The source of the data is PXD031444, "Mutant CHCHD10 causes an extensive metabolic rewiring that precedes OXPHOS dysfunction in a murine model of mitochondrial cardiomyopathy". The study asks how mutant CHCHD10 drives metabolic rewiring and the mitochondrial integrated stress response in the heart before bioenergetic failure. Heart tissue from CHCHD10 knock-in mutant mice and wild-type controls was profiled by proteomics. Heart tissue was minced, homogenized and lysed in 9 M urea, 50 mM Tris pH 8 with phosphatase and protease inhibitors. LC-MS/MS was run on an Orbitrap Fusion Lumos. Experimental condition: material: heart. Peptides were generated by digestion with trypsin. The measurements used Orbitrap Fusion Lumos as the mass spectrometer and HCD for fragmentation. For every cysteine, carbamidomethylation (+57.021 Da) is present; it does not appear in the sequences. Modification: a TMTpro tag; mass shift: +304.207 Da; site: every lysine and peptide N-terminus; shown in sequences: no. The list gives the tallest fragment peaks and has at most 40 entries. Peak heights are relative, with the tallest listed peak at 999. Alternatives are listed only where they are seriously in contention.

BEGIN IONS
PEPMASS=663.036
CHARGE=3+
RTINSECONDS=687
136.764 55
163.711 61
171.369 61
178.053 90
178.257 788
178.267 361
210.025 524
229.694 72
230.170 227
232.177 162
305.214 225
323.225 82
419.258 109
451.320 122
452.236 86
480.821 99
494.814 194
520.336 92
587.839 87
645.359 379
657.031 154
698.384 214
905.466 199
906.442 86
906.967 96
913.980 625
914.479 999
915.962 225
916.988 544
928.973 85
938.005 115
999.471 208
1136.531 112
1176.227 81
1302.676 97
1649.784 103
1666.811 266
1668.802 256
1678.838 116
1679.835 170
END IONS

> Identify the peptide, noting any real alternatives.
NKHGEDSCK
How sure: confident

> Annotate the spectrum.
m/z 645.359: b6^2+
m/z 305.214: intact tag
m/z 698.384: y3
m/z 999.471: y6
m/z 494.814: b3^2+
m/z 657.031: prec-H2O^3+
m/z 451.320: y1
m/z 1136.531: y7
m/z 419.258: b1
m/z 587.839: b5^2+

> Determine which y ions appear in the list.
y1, y3, y6 and y7.

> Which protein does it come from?
Titin (Ttn, A2ASS6), residues 33557 to 33565.

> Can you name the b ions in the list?
b1, b3, b5 and b6.